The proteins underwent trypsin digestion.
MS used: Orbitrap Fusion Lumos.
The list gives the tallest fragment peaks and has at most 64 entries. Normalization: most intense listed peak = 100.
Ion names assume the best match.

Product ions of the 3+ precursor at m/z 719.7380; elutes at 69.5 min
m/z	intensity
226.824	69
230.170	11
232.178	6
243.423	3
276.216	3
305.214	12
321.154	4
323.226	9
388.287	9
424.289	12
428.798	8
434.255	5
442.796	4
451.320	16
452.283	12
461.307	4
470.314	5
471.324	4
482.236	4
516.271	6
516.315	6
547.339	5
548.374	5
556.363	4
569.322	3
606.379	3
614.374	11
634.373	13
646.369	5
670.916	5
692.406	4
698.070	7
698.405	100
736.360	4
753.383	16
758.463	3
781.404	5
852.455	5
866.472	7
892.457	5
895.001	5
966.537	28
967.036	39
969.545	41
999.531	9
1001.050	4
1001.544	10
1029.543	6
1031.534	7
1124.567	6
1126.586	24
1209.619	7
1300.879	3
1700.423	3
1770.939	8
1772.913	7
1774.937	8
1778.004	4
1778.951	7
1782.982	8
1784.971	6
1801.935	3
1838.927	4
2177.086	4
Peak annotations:
- 482.236: y4
- 753.383: y7
- 866.472: y8
- 1029.543: y9
- 1126.586: y10
- 452.283: b1
- 442.796: b2++
- 516.315: b3++
- 646.369: b5++
- 321.154: y2-NH3
- 736.360: y7-NH3
- 1209.619: y11-CH4SO
- 424.289: a1
- 698.405: p-CH4SO+++
- 305.214: whole tag
Call: (+304.21)-FK(+304.21)M(+15.99)PYIGLTGSYR
Assignment confidence: almost certain, 99%
Lower-ranked matches: none
Mods: a TMTpro tag on the N-terminus, a TMTpro tag on K2 and oxidation on M3; Precursor mass error: -1.3 ppm; Share of listed intensity explained: 33%; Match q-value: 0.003